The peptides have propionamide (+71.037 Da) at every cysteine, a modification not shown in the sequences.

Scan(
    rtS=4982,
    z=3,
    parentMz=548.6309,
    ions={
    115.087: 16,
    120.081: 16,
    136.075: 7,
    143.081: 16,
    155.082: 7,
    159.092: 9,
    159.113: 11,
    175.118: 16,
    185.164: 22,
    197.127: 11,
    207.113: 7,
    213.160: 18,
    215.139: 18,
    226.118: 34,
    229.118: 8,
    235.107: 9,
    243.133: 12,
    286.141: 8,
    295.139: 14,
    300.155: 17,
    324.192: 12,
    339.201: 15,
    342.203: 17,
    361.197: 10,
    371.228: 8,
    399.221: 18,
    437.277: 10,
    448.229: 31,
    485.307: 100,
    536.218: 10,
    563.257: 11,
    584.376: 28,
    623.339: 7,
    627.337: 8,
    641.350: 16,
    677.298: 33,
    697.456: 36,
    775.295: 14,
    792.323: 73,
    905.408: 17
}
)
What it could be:
1. AAMDFPGASVIVPQLK: fairly confident, 90%
PTMs: none
Elemental formula: C75H122N18O21S
Calculated monoisotopic mass: 1642.8753 Da
Bond coverage: 5 of 15
Protein: Aminomethyltransferase, mitochondrial (AMT, P25285)
Protein positions: 292-307
Taxon: Bos taurus
Order not fixed by the main ion series: M3-F5, P6-V10, P13-K16
Annotation:
y4: 485.307
y5: 584.376
y6: 697.456
b2: 143.081
b5: 536.218
y3-NH3: 371.228
a2: 115.087
internal-PGA: 226.118
internal-PQL: 339.201
imm F: 120.081

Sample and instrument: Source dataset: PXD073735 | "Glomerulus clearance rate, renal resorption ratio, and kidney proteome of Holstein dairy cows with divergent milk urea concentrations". Source organism: Bos taurus. Conditions of this sample: strain: German Holstein; material: kidney cortex and medulla; medium: total mixed ration, 15% crude protein. Enzyme used for proteolysis: trypsin. The instrument used was Q Exactive HF.